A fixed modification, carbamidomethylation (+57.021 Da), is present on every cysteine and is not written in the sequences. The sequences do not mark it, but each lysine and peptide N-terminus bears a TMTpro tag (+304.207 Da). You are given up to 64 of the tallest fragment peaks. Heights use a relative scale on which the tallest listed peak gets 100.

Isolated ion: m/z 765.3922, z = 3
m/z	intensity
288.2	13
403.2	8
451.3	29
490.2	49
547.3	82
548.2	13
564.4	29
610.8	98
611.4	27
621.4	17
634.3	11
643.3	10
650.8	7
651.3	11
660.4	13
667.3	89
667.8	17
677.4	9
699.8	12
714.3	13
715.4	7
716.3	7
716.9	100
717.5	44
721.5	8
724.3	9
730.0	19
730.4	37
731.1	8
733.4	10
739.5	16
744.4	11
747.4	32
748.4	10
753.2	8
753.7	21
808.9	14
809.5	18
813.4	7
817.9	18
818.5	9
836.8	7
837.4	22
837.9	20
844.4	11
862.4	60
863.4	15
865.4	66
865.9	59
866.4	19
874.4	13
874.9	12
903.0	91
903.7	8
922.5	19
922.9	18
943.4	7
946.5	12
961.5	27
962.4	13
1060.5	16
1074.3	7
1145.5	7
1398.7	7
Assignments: y2 +LR at 288.2, y3 +D at 403.2, y4 +S at 490.2, y5 +G at 547.3, y6 +I at 660.4, y7 +S at 747.4, y8 +D at 862.4, y9 +V at 961.5, y11 +AL at 1145.5, y13 2+ +CQ at 717.5, y14 2+ +A at 753.2, y16 2+ +PE at 865.9, b3 +SAT at 564.4, b9 2+ at 610.8, b10 2+ +L at 667.3, b11 2+ +V at 716.9, b14 2+ +DSI at 874.4, b15 2+ +G at 903.0, b16 2+ +S at 946.5, b18 2+ +DL at 1060.5, y8-H2O at 844.4, y6-NH3 or b4-H2O at 643.3, y5 isotope at 548.2, y7 isotope at 748.4, y8 isotope at 863.4, y9 isotope at 962.4
Interpretation: SATPEACQALVDSIGSDLR
ID confidence: very strong, 99%
Alternative assignments: none found
Elemental formula: C89[13C]7H161N25[15N]2O35S; Calculated mass: 2293.1545 Da; Mass error: +0.1 ppm; Bonds covered: 14 of 18; Residues the ladder does not order: S1-T3, P4-E5, C7-Q8

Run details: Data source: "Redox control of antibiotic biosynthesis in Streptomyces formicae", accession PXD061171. Sample from Streptomyces formicae. Sample details: material: whole-cell biomass; medium: SFM agar; time: 5 days growth. Digestion was done with trypsin. The peptide ions were fragmented by CID; the mass spectrometer was Orbitrap Eclipse. Fragments were measured at unit resolution, so match them within 0.5 m/z.